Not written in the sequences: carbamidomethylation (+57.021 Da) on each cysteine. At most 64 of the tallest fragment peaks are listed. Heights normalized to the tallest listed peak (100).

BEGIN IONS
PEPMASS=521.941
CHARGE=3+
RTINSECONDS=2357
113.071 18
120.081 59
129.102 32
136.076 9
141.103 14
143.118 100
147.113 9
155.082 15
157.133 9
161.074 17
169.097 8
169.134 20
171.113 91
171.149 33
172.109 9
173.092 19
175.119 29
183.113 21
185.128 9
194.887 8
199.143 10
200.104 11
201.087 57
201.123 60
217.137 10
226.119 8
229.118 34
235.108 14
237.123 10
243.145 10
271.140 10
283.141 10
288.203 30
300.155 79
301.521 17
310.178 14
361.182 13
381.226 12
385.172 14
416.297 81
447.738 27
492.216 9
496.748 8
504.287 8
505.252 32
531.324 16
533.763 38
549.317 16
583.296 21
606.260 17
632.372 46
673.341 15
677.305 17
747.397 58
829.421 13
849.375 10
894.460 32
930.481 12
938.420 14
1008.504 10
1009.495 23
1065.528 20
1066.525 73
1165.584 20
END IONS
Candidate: VAEVVGN[Deamidated]FDTDLRK, almost certain
Explained intensity: 66%
Cleavages seen: 11 of 13
Order not shown by the fragments: V1-A2, L12-R13
Ions assigned:
y1: 147.113
y3: 416.297
y4: 531.324
y5: 632.372
y6: 747.397
y7: 894.460
y7(2+): 447.738
y8: 1009.495
y8(2+): 505.252
y9: 1066.525
y9(2+): 533.763
y10: 1165.584
y10(2+): 583.296
b2: 171.113
b3: 300.155
y1-H2O: 129.102
a2: 143.118
internal VV-CO: 171.149
internal AE-CO: 173.092
internal VV: 199.143
internal AE: 201.087
internal EV-CO: 201.123
internal EV: 229.118
imm. F: 120.081

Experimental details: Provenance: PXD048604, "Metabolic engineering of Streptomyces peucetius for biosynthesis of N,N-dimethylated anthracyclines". The sample was sourced from Streptomyces peucetius subsp. caesius. The digest was prepared with trypsin. Acquisition: HCD on Q Exactive HF.